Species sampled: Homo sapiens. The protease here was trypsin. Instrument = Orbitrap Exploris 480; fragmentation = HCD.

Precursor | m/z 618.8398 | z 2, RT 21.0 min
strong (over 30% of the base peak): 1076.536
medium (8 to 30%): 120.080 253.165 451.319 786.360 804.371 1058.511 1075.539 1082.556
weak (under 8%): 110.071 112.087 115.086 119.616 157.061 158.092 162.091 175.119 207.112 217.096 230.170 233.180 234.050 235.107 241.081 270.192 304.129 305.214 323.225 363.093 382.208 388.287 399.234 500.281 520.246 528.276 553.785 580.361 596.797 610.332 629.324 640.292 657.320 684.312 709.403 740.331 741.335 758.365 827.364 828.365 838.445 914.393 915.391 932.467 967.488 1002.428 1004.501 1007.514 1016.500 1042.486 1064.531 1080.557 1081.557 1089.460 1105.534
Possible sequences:
* RLEEEEK[+304.2071] 0.95
* RIEEEEK[+304.2071] 0.05
I/L variants: identical fragment masses.
Elemental formula: C46[13C]7H90N12[15N]2O19
Calculated monoisotopic mass: 1235.6682 Da
Precursor error: -2.6 ppm
Share of listed intensity explained: 20%
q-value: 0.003
Peak identities, taking the likeliest candidate: 451.319 y1; 580.361 y2; 709.403 y3; 838.445 y4; 967.488 y5; 270.192 b2; 399.234 b3; 528.276 b4; 657.320 b5; 786.360 b6; 253.165 b2-17; 382.208 b3-17; 640.292 b5-17; 500.281 a4; 629.324 a5; 758.365 a6; 610.332 precursor-17^2; 112.087 R-17 immonium; 305.214 whole tag